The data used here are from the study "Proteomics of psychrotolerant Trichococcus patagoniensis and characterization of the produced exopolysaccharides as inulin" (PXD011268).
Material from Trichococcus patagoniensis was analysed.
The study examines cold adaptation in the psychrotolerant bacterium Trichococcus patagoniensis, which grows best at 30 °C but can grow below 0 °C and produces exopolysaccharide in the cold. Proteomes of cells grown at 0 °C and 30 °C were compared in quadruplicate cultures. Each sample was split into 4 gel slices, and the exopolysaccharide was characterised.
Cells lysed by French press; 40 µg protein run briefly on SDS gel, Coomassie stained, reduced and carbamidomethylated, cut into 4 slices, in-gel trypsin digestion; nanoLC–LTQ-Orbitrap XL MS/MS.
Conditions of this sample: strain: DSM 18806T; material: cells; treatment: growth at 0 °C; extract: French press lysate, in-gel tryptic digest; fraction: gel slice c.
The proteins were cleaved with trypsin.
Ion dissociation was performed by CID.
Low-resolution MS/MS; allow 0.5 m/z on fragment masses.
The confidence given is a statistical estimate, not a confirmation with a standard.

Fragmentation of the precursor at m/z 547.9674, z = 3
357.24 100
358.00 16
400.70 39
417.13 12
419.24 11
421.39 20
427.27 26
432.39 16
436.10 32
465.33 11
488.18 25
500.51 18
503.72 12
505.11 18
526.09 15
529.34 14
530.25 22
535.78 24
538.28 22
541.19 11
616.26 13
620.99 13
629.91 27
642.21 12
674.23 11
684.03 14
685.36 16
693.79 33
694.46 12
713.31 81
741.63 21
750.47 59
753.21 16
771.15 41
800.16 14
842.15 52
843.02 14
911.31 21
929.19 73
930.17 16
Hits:
- AALKEEEASPQAAAKK (prob. 99%)
Calculated mass: 1640.8733 Da | Precursor mass error: +4.3 ppm | Explained intensity: 71% | Backbone bonds with an ion: 11 of 15 | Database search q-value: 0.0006 | Protein: Superfamily II DNA/RNA helicase (C8U37_11046, A0A2T5IJX8) | Organism: Trichococcus patagoniensis | Measured neutral mass: 1640.880 Da | Stretches of unproven order: none
Fragment assignments: 357.24: y7++, 713.31: y7+, 929.19: b9+, 750.47: y14++, 842.15: b8+, 771.15: b7+, 400.70: y8++, 693.79: y13++, 436.10: y9++, 629.91: y12++, 488.18: y5+, 421.39: b8++, 500.51: y10++ or y14+++, 930.17: b9+ M+1, 753.21: b7-H2O+, 800.16: y8+, 684.03: b14++, 843.02: b8+ M+1, 616.26: y6+, 417.13: y4+, 642.21: b6+, 465.33: b9++